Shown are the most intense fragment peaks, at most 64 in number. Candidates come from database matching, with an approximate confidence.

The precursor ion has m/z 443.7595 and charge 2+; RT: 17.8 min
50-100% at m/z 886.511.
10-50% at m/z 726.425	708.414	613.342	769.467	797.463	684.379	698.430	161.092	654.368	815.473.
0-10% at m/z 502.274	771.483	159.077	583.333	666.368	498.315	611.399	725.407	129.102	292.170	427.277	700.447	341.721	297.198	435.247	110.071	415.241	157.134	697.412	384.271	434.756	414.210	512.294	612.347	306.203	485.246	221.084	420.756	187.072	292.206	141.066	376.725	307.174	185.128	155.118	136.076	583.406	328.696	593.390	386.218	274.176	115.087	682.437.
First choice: DAARAKIAA 0.99
PTMs: none
Molecular formula: C37H67N13O12
Calculated mass: 885.5032 Da
Precursor mass error: +1.4 ppm
Bond coverage: 7 of 8
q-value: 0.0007
Observed mass: 885.504 Da
Fragment assignments: 161.09 [y2]; 274.18 [y3]; 700.45 [y7]; 771.48 [y8]; 187.07 [b2]; 414.21 [b4]; 485.25 [b5]; 613.34 [b6]; 307.17 [b6^2]; 726.43 [b7]; 797.46 [b8]; 708.41 [b7-H2O]; 159.08 [a2]; 386.22 [a4]; 698.43 [a7]; 769.47 [a8]; 434.76 [p-H2O^2]; 435.25 [p-NH3^2]; 886.51 [p]; 427.28 [int. ARAK]

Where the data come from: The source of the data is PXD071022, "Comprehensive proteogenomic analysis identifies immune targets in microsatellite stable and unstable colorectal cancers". The sample was prepared from Homo sapiens. Recorded for this sample: material: primary tumor tissue (colon); clinical group: colorectal adenocarcinoma; extract: HLA class I peptides (W6/32 immunoprecipitation). The samples were not digested with a protease. Mass spectrometer used: Orbitrap Ascend.